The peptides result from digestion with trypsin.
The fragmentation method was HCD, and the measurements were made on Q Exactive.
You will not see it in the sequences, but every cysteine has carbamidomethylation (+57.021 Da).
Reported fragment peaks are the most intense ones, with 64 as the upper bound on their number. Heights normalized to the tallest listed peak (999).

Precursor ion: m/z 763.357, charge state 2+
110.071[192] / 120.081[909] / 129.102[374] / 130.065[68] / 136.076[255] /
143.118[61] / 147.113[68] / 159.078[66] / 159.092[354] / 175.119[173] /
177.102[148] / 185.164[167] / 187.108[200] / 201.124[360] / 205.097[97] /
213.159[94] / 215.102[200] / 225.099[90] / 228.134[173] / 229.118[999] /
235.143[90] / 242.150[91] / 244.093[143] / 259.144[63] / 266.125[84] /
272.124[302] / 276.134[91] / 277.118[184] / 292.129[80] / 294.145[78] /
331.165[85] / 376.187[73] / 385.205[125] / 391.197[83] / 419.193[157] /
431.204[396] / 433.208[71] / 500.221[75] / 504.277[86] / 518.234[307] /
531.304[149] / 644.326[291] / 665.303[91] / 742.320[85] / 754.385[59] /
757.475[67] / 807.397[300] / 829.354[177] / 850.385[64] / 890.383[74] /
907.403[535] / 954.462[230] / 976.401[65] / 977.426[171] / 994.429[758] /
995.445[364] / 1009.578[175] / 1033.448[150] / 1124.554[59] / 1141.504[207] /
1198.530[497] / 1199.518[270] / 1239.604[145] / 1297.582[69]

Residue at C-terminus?
Phenylalanine (F)

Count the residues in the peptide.
Peptide length = 14 residues.

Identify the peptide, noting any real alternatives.
IDVGFSGGQFSHQF (confident, 99%)

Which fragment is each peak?
ion	m/z
y2	294.145
y3	431.204
y4	518.234
y5	665.303
y7	850.385
y8	907.403
y9	994.429
y10	1141.504
y11	1198.530
y12	1297.582
b2	229.118
b4	385.205
y2-H2O	276.134
y2-NH3	277.118
y4-H2O	500.221
y8-NH3	890.383
a2	201.124
internal-GF-CO	177.102
internal-DV-CO	187.108
internal-GF	205.097
internal-DV	215.102
internal-SH	225.099
internal-HQ	266.125
internal-DVG	272.124
internal-GFS	292.129
internal-VGFS	391.197
internal-DVGF	419.193
Imm-H	110.071
Imm-F	120.081

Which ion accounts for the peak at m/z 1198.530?
You are looking at y11 at m/z 1198.530, which corresponds to the last 11 residues (GFSGGQFSHQF), charge 1+.

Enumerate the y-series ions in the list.
y2, y3, y4, y5, y7, y8, y9, y10, y11 and y12.

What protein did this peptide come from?
Alpha-macroglobulin receptor-binding domain-containing protein (NEMVEDRAFT_v1g11150, A7SSB9), residues 370 to 383.

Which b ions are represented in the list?
b2 and b4.